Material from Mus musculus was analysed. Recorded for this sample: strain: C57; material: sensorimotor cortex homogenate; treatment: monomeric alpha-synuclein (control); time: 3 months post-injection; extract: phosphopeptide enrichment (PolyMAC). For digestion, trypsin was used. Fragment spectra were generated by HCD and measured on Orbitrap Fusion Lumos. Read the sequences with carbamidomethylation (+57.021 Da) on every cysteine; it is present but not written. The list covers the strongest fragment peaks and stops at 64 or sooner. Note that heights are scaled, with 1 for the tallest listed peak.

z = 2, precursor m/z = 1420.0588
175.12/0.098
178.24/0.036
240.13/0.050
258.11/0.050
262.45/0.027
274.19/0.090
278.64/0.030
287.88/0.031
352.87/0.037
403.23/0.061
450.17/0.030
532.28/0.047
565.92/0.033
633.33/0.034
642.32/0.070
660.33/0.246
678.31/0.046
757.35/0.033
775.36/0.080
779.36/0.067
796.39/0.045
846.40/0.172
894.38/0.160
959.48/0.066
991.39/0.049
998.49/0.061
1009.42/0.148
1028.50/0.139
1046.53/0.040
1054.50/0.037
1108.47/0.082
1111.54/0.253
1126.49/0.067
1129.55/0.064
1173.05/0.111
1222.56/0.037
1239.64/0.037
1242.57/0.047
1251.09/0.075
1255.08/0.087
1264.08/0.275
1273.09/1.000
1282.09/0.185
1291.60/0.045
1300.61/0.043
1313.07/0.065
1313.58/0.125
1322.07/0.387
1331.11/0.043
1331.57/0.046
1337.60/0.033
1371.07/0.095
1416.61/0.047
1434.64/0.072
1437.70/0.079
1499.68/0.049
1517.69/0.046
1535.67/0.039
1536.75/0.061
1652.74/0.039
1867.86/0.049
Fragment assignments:
y1 +R 175.12
y2 +V 274.19
y3 +E 403.23
y4 +E 532.28
y5 +Q 660.33
y6 +D 775.36
y7 +A 846.40
y8 +L 959.48
y9 +S[+79.9663] 1126.49
b3 +AEG 258.11
b6 +YEK 678.31
b7 +T 779.36
b8 +D 894.38
b9 +D 1009.42
b10 +V 1108.47
y5-H2O 642.32
y6-H2O 757.35
y9-H3PO4 1028.50
y11-H3PO4 1337.60
b9-H2O 991.39
b13-H3PO4 1434.64
precursor-H3PO4^2+ 1371.07
Putative IDs:
1. AEGYEKTDDVS[+79.9663]EKT[+79.9663]S[+79.9663]LADQEEVR, probable, 95%
Elemental formula: C107H174N29O55P3
Mass error: +3.8 ppm
Matched intensity: 34%
Backbone bonds with an ion: 15 of 22
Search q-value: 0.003
Source protein: Phospholipid-transporting ATPase IA (Atp8a1, P70704)
Location: 15-37
Organism: Mus musculus
Neutral mass: 2838.103 Da